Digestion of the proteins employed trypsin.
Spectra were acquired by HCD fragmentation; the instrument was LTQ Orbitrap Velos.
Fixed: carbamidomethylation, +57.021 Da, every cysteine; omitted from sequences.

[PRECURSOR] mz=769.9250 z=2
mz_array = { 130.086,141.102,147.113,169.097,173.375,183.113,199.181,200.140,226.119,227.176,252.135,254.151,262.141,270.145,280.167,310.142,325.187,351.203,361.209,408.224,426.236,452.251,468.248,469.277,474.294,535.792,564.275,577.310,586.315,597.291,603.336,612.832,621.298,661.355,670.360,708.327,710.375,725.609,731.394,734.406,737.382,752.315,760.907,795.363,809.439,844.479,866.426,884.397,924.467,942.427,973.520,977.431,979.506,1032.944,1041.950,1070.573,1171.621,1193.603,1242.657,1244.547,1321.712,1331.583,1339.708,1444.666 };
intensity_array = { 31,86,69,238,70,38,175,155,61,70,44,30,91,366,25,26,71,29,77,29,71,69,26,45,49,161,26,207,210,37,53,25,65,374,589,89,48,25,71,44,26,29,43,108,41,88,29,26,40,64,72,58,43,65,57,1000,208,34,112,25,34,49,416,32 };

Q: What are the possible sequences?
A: AKPATPEIQEIVDK
Match probability: 99%

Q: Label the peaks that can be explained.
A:
1070.57: y9
670.36: y12^2
1339.71: y12
661.36: y12-18^2
270.15: internal PAT
169.10: internal PA
586.32: y10^2
1171.62: y10
577.31: y10-18^2
535.79: y9^2
200.14: b2
1242.66: y11
262.14: y2
844.48: y7
141.10: internal PA-28
361.21: y3
973.52: y8
731.39: y6
452.25: b5-17
147.11: y1
603.34: y5
474.29: y4
710.38: internal PEIQEI
469.28: b5
734.41: y13^2
252.14: internal PAT-18
183.11: b2-17
597.29: internal PEIQE
1321.71: y12-18
130.09: y1-17
351.20: b4-17
468.25: internal PEIQ
280.17: b3-17
612.83: y11-18^2

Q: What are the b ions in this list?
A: b2 and b5.